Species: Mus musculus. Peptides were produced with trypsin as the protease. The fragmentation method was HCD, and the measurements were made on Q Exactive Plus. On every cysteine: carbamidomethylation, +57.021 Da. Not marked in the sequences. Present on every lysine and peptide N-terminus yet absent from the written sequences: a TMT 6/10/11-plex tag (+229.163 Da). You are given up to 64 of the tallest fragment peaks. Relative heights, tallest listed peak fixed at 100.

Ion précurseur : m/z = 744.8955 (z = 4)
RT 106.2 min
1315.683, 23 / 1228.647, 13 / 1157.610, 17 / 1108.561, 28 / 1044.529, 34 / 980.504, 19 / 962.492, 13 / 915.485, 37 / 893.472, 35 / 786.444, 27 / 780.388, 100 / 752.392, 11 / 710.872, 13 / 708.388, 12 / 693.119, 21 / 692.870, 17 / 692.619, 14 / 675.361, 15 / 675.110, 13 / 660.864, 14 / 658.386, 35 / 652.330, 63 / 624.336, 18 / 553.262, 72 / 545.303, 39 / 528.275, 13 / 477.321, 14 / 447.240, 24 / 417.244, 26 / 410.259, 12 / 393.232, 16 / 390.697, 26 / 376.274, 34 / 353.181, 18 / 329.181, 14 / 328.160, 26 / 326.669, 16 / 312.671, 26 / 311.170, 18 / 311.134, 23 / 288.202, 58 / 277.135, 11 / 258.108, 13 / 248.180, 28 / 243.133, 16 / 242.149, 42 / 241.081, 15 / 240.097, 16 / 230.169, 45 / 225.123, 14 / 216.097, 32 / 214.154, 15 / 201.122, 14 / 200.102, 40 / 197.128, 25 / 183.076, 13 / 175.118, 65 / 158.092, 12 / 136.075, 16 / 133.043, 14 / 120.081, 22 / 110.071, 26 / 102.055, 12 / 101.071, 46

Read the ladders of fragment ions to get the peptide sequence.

In neutral form, the 4+ precursor at m/z 744.8955 has a mass of 2975.553 Da.

y fragments, read from the C-terminus, starting with one water and one proton (19.018):
y1 175.118: +156.100 = R
y2 288.202: +113.084 = L/I
y3 417.244: +129.042 = tentatively E
y4 545.303: +128.059 = Q
y5 658.386: +113.083 = L/I
y6 786.444: +128.058 = Q
y7 915.485: +129.041 = E
y8 1044.529: +129.044 = E
y9 1157.610: +113.081 = L/I
y10 1228.647: +71.037 = A
y11 1315.683: +87.036 = S
Intact peptide (MH+) less the final y ion: 1660.88 = an unassigned stretch

b fragments, read from the N-terminus, starting with one proton (1.007):
b1 393.232: +392.225 = Y with the terminal +229.16
b2 553.262: +160.030 = C(+57.02)
b3 652.330: +99.068 = V
b4 780.388: +128.058 = Q
b5 893.472: +113.084 = L/I
b6 980.504: +87.032 = S
b7 1108.561: +128.057 = Q

b 1108.561 plus y 1315.683 differs from the neutral mass plus two protons by 553.32 = an unassigned stretch

Combined: YCVQLSQ{553.32}SALEEQLQ{129.042}LR. These steps give only the mass of each gap. Mass does not tell L from I, so L stands for either.

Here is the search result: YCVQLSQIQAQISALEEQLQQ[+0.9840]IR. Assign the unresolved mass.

553.32 Da is IQAQI, whose residues add up to 553.322.
129.042 Da is Q[+0.9840], whose residues add up to 129.043.
Peptide mass: 2975.559 Da (calculated).

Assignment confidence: 0.98
Explained peaks:
780.388: b4
553.262: b2
175.118: y1
652.330: b3
288.202: y2
101.071: imm(Q)
230.169: whole tag
242.149: internal QL
200.102: internal QA
545.303: y4
915.485: y7
893.472: b5
658.386: y5
1044.529: y8
216.097: internal SQ
1108.561: b7
786.444: y6
328.160: internal QAQ
417.244: y3
1315.683: y11
980.504: b6
624.336: a3
311.170: internal QLS-18
1157.610: y9
136.075: imm(Y)
243.133: internal LE
240.097: internal EQ-18
393.232: b1
214.154: internal QL-28
329.181: internal QLS
225.123: internal LE-18
201.122: internal LS
133.043: imm(C(cam))
258.108: internal EQ
528.275: y4-17
962.492: b6-18
1228.647: y10
102.055: imm(E)
158.092: y1-17
752.392: a4